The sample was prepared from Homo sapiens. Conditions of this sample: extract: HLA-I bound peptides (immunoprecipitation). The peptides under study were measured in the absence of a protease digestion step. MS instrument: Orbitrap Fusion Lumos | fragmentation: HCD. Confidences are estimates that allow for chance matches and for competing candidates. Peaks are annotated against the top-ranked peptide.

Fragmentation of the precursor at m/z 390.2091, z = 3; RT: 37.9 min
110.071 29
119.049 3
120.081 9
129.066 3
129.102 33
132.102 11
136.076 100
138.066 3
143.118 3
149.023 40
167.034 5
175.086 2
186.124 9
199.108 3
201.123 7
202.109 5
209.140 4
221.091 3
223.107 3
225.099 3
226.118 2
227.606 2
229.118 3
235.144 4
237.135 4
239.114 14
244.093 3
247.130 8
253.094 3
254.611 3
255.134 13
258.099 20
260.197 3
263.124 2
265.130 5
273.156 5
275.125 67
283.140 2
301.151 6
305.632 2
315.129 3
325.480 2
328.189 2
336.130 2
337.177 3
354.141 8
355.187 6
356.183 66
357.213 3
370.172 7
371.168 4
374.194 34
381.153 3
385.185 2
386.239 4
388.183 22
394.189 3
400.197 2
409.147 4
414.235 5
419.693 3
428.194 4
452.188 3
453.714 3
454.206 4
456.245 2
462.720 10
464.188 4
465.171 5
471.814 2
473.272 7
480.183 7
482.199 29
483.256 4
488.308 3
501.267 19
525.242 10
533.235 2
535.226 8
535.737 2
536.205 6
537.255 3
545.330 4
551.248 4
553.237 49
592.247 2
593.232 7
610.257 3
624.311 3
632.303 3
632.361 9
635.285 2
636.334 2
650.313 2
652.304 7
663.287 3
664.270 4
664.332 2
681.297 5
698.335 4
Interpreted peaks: y1 +I at 132.102 | y4 +KDL at 488.308 | y5 +G at 545.330 | y6 +S at 632.361 | b2 +HH at 275.125 | b2++ at 138.066 | b3 +V at 374.194 | b4 +Y at 537.255 | b8++ at 462.720 | b3-H2O at 356.183 | b8-H2O++ at 453.714 | b8-NH3++ at 454.206 | a2 at 247.130 | internal-GK at 186.124 | internal-DL-CO at 201.123 | internal-HV-CO at 209.140 | internal-DL at 229.118 | internal-HV at 237.135 | internal-SGK at 273.156 | internal-GKD at 301.151 | internal-KDL at 357.213 | internal-SGKD at 388.183 | internal-HVY at 400.197 | internal-GKDL at 414.235 | Imm-H at 110.071 | Imm-Y at 136.076
Suggested sequence: HHVYSGKDLI (near certain, 99%)
Modifications: none
Chemical formula: C53H81N15O15
Theoretical neutral mass: 1167.6037 Da
Precursor error: +1.5 ppm
Explained intensity: 48%
Cleavages seen: 7 of 9
Taxon: Homo sapiens
Neutral mass: 1167.605 Da
Residues whose order the peaks leave open: K7-D8